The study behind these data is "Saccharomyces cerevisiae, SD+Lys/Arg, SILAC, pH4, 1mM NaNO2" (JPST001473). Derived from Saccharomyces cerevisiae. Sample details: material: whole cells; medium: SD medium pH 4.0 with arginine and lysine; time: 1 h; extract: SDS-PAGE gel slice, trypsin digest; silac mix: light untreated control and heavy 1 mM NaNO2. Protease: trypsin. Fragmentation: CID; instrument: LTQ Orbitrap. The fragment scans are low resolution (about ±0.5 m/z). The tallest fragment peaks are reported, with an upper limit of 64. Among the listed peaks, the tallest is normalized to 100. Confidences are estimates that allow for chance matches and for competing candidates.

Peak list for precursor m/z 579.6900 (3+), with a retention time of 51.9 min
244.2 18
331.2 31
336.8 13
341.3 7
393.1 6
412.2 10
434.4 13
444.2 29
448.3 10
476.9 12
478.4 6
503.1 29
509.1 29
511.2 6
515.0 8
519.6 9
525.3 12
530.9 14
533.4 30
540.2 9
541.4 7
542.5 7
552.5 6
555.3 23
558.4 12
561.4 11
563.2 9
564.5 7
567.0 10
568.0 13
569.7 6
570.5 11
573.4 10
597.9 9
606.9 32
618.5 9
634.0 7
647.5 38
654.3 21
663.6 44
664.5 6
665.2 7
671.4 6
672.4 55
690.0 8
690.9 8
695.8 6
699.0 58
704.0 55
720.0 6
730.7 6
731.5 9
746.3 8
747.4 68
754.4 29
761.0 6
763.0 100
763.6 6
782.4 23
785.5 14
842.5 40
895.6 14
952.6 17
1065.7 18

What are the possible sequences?
#1 VLQALEKIGIVEISPK [very high]

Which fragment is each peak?
763.0: y14^2
747.4: b14^2
699.0: y13^2
704.0: b13^2
672.4: y6
663.6: y12^2
842.5: y8
647.5: b12^2
606.9: y11^2
331.2: y3
533.4: b10^2 or y10-H2O^2
509.1: y14^3
444.2: y4
782.4: b7
555.3: y5-H2O
1065.7: b10
244.2: y2
952.6: b9
785.5: y7
895.6: b8
336.8: y6^2
476.9: b9^2
573.4: y5
412.2: b4
448.3: b8^2
597.9: y11-H2O^2
690.0: y13-H2O^2
341.3: b3
478.4: y9^2